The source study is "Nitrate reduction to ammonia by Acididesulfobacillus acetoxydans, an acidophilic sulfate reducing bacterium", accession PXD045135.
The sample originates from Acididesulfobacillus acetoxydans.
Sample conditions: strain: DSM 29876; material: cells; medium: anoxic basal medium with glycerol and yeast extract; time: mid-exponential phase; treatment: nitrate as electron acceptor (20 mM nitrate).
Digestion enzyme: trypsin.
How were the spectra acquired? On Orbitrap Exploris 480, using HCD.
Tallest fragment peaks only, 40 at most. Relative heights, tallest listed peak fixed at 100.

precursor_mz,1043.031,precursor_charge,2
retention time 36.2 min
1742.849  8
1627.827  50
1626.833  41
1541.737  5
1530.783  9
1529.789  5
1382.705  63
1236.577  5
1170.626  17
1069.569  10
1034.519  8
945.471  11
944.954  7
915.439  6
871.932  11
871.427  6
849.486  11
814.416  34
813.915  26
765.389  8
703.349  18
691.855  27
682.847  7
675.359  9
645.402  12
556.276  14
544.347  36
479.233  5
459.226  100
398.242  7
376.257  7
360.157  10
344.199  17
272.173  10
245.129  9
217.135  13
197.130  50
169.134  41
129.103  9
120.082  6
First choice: PVFDPFPDTGYGFTPATKK
Match probability: 99%
Share of listed intensity explained: 93%
Backbone bonds with an ion: 11 of 18
Protein match: Cytochrome-c oxidase (DEACI_0711, A0A8S0WEF1)
Position in protein: 85-103
Protein's organism: Acididesulfobacillus acetoxydans
Precursor neutral mass: 2084.047 Da
Matched peaks:
459.226	b4
1382.705	y13
1627.827	y15 M+1
197.130	b2
169.134	a2
1626.833	y15
544.347	y5
814.416	y15++ M+1
691.855	y13++
813.915	y15++
703.349	b6
1170.626	y11
344.199	b3
556.276	b5
217.135	PF-CO internal
645.402	y6
871.932	y16++ M+1
849.486	y8
360.157	FDP internal
1069.569	y10
129.103	y1-H2O
1530.783	y14 M+1
245.129	PF internal
765.389	y14++
1034.519	precursor-NH3++
944.954	y17++
398.242	PATK internal
682.847	y13-H2O++
376.257	y3
871.427	y16++
120.082	imm F
915.439	b8
1529.789	y14
1236.577	b11